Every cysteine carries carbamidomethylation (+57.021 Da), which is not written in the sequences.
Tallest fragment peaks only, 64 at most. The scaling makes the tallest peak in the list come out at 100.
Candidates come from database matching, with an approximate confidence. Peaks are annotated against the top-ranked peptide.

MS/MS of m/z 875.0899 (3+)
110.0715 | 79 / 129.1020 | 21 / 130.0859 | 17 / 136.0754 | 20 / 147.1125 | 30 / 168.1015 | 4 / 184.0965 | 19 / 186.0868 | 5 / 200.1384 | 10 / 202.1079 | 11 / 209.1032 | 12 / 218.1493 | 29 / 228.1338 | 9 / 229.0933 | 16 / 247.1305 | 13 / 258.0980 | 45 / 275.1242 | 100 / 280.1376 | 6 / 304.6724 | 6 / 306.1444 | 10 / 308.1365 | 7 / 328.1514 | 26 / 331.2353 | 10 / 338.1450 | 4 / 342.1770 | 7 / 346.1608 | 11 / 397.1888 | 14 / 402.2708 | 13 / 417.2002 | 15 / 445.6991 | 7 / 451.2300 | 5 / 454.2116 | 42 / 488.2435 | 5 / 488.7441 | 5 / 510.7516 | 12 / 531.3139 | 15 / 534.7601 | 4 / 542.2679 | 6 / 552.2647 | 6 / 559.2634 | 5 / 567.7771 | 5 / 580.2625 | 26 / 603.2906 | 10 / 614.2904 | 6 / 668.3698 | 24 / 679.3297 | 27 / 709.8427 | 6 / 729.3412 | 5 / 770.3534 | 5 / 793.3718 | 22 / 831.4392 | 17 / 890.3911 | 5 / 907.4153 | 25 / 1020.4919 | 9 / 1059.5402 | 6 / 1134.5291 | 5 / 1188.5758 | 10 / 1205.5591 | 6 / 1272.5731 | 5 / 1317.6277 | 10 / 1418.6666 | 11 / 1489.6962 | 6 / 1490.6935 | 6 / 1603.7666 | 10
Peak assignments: 147.1125 -> y1+ +K; 218.1493 -> y2+ +A; 331.2353 -> y3+ +L; 402.2708 -> y4+ +A; 531.3139 -> y5+ +E; 668.3698 -> y6+ +H; 831.4392 -> y7+ +Y; 1059.5402 -> y8+ +K(+100.02); 1188.5758 -> y9+ +E; 1317.6277 -> y10+ +E; 1418.6666 -> y11+ +T; 709.8427 -> y11++; 1489.6962 -> y12+ +A; 1603.7666 -> y13+ +N; 275.1242 -> b2+ +HH; 346.1608 -> b3+ +A; 417.2002 -> b4+ +A; 209.1032 -> b4++; 580.2625 -> b5+ +Y; 679.3297 -> b6+ +V; 793.3718 -> b7+ +N; 397.1888 -> b7++; 907.4153 -> b8+ +N; 454.2116 -> b8++; 1020.4919 -> b9+ +L; 510.7516 -> b9++; 1134.5291 -> b10+ +N; 567.7771 -> b10++; 1205.5591 -> b11+ +A; 603.2906 -> b11++; 129.1020 -> y1-H2O+; 130.0859 -> y1-NH3+; 200.1384 -> y2-H2O+; 328.1514 -> b3-H2O+; 890.3911 -> b8-NH3+; 445.6991 -> b8-NH3++; 559.2634 -> b10-NH3++; 247.1305 -> a2+; 552.2647 -> a5+; 186.0868 -> internal NA; 228.1338 -> internal NL; 229.0933 -> internal NN; 280.1376 -> internal HAA; 306.1444 -> internal AAY; 338.1450 -> internal HEA; 342.1770 -> internal NNL; 451.2300 -> internal HEAL; 110.0715 -> immonium H; 136.0754 -> immonium Y; 1490.6935 -> y12+ isotope
Proposed peptide: HHAAYVNNLNATEEK(+100.02)YHEALAK, secure, 99%
Molecular formula: C115H171N33O38
Calculated monoisotopic mass: 2622.2463 Da
Intensity explained: 86%
Backbone bonds with an ion: 20 of 21
Protein's organism: Mus musculus
Observed mass: 2622.248 Da

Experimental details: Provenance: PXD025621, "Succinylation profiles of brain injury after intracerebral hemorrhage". Sample source (organism): Mus musculus. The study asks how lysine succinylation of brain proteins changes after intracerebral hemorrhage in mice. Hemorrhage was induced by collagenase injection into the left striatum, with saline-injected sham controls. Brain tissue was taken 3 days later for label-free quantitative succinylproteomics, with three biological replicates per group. Recorded for this sample: strain: C57BL/6; material: brain tissue; treatment: sham (saline injection); time: 3 days after surgery; extract: succinyllysine-enriched peptides. Digestion of the proteins employed trypsin. The measurements used Q Exactive HF as the mass spectrometer and HCD for fragmentation.